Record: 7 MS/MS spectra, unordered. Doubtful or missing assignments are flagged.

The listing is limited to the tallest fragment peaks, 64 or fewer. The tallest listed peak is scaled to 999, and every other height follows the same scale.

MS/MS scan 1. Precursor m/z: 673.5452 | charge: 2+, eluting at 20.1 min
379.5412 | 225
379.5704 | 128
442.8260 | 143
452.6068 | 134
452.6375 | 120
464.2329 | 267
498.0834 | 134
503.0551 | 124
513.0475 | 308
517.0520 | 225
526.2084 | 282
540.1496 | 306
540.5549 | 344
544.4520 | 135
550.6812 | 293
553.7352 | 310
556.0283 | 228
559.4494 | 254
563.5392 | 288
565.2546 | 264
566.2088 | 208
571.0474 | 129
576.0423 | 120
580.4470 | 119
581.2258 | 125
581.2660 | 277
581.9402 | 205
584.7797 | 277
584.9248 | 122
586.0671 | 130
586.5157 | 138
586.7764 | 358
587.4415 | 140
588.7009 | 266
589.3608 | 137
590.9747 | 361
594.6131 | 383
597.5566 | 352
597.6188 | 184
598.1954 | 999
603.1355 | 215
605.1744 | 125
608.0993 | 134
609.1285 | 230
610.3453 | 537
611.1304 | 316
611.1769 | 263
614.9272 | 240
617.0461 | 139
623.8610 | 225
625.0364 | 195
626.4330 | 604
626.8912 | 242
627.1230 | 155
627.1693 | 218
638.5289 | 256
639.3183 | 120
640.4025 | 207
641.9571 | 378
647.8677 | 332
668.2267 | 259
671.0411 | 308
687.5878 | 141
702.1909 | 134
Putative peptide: unknown

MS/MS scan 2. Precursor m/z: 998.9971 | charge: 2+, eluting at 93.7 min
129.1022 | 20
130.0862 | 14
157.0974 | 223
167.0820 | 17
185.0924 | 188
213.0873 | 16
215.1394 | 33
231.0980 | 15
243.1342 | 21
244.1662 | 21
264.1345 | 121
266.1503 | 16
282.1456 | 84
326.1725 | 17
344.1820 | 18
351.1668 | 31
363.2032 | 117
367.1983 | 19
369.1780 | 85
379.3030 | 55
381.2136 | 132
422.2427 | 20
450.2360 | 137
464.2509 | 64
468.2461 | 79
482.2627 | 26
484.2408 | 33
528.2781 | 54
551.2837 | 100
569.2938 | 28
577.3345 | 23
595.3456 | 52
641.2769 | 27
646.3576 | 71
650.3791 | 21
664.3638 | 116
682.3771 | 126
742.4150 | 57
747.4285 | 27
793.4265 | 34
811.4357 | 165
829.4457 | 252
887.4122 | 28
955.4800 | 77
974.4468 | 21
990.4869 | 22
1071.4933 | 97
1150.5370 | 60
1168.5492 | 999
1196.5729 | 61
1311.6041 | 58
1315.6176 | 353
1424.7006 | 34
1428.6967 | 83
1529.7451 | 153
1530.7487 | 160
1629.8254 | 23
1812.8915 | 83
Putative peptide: no peptide assigned

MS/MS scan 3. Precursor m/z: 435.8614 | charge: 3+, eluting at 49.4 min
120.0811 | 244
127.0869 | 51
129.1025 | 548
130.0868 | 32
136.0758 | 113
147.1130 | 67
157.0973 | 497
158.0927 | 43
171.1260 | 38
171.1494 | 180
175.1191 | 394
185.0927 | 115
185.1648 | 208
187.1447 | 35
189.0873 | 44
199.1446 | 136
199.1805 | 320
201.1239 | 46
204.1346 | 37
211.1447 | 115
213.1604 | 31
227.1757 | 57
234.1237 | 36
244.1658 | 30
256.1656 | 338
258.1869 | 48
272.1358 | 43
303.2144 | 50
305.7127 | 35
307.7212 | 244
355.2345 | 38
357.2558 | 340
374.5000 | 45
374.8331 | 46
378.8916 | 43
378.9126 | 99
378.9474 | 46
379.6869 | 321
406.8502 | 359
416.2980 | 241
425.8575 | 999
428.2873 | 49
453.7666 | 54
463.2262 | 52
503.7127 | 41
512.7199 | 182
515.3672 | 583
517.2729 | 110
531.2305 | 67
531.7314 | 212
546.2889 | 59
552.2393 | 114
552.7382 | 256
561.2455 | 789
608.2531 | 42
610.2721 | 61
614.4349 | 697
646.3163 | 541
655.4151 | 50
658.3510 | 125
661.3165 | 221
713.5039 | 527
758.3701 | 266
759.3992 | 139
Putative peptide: unknown

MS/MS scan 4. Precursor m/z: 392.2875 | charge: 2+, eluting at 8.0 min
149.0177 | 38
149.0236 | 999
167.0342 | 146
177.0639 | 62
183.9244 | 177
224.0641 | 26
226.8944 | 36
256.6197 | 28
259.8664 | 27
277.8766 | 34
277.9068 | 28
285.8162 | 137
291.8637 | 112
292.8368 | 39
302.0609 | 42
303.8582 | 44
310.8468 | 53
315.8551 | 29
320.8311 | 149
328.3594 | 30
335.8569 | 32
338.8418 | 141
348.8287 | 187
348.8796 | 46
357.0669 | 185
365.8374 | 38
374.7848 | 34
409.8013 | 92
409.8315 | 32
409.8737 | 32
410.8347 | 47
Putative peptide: unidentified

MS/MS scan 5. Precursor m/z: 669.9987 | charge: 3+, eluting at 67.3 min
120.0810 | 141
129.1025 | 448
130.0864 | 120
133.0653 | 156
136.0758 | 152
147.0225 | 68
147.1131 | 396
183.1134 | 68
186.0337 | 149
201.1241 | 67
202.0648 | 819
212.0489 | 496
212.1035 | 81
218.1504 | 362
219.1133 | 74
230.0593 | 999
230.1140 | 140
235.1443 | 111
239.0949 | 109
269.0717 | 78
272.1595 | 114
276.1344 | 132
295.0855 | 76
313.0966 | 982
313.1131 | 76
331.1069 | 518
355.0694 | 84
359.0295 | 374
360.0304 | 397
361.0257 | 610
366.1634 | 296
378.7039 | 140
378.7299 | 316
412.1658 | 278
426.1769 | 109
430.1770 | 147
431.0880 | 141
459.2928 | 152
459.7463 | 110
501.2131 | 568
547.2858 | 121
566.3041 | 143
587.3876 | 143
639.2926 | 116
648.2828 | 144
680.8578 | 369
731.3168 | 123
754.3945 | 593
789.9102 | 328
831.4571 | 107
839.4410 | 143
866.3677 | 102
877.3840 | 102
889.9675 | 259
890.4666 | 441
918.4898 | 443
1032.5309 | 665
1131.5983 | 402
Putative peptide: unassigned

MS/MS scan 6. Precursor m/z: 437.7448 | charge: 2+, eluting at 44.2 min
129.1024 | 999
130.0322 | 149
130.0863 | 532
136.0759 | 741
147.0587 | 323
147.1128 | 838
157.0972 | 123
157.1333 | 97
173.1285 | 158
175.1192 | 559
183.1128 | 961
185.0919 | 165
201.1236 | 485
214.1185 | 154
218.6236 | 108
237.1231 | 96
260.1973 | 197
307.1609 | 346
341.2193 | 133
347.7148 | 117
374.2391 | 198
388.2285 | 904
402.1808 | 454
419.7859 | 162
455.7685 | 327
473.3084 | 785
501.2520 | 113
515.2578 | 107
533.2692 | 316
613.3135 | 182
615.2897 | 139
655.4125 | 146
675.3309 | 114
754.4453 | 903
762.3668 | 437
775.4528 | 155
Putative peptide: no confident match

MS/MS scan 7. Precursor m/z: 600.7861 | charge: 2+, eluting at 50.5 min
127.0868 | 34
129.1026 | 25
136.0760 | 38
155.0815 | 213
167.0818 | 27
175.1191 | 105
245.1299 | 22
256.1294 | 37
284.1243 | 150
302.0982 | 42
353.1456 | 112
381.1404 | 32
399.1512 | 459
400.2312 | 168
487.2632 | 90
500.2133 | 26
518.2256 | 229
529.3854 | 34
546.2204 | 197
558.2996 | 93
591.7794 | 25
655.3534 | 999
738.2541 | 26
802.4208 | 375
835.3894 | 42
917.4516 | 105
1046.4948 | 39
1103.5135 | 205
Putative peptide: unidentified

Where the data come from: Origin (species): Homo sapiens. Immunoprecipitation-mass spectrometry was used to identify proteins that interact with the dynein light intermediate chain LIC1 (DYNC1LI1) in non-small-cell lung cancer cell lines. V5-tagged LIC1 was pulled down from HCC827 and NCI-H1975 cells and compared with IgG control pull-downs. Sample conditions: strain: HCC827; material: cell lysate immunoprecipitate; extract: anti-V5 immunoprecipitation, in-gel digest. Digestion was done with trypsin. The method of fragmentation was HCD.